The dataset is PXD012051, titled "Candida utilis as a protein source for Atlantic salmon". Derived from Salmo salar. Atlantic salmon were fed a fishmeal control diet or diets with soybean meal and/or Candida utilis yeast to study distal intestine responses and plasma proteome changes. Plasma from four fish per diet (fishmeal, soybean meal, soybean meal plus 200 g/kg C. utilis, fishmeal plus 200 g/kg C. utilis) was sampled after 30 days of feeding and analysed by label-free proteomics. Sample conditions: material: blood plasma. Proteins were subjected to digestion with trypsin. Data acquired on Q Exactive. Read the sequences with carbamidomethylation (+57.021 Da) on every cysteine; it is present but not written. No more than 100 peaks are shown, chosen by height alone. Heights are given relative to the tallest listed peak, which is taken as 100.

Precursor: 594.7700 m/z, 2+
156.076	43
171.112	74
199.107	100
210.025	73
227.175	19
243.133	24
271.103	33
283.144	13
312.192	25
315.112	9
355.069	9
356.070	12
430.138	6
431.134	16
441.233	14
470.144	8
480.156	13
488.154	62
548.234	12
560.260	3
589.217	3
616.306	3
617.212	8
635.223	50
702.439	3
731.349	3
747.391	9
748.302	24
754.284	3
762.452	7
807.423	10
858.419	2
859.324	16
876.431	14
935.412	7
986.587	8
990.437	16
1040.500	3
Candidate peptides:
* (+26)-TALELFGCDH | 90%
Share of listed intensity explained: 67%; Backbone bonds with an ion: 8 of 9; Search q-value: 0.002; Protein match: Hemopexin (hpxa, A0A1S3PQV6); Taxon: Salmo salar
Peak assignments:
156.076: y1
171.112: a2
199.107: b2
243.133: LE internal
271.103: y2
312.192: b3
431.134: y3
441.233: b4
470.144: y4-H2O
480.156: FGCD internal
488.154: y4
617.212: y5-H2O
635.223: y5
748.302: y6
990.437: y8